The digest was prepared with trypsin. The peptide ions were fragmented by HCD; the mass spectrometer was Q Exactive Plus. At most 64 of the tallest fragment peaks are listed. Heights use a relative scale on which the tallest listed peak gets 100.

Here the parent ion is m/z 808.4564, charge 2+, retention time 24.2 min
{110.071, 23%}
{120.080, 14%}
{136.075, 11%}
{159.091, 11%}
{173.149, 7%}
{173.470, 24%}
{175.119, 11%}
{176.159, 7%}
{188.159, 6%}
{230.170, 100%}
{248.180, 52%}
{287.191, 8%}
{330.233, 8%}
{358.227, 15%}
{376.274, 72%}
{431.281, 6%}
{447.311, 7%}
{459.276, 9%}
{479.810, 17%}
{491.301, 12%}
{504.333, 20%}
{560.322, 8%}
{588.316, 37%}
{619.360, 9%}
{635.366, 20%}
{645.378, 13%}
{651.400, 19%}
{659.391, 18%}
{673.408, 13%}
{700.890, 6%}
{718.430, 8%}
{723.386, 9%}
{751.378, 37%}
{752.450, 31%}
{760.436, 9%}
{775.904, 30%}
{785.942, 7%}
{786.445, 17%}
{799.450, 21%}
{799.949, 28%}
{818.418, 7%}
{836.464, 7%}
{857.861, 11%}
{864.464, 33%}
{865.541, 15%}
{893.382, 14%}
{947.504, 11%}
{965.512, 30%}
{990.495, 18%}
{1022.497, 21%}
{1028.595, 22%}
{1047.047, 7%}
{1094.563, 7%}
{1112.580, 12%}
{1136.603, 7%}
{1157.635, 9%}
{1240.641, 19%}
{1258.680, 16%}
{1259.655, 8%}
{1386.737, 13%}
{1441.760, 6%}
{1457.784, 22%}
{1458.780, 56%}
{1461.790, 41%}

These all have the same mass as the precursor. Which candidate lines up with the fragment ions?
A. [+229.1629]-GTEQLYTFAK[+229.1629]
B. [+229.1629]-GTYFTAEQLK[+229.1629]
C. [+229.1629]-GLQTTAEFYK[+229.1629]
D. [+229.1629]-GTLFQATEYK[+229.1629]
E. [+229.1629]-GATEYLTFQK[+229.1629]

Option E, [+229.1629]-GATEYLTFQK[+229.1629]. The number of matched b and y ions is 4 for A, 3 for B, 3 for C, 3 for D and 17 for E.

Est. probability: 0.99
Ion assignments: 376.27 is y1, 504.33 is y2, 651.40 is y3, 752.45 is y4, 865.54 is y5, 1028.60 is y6, 1157.64 is y7, 1258.68 is y8, 287.19 is b1, 358.23 is b2, 459.28 is b3, 588.32 is b4, 751.38 is b5, 864.46 is b6, 965.51 is b7, 1112.58 is b8, 1240.64 is b9, 947.50 is b7-H2O, 1094.56 is b8-H2O, 330.23 is a2, 431.28 is a3, 560.32 is a4, 723.39 is a5, 836.46 is a6, 799.45 is p-H2O(2+), 799.95 is p-NH3(2+), 120.08 is immonium F, 136.08 is immonium Y, 230.17 is intact tag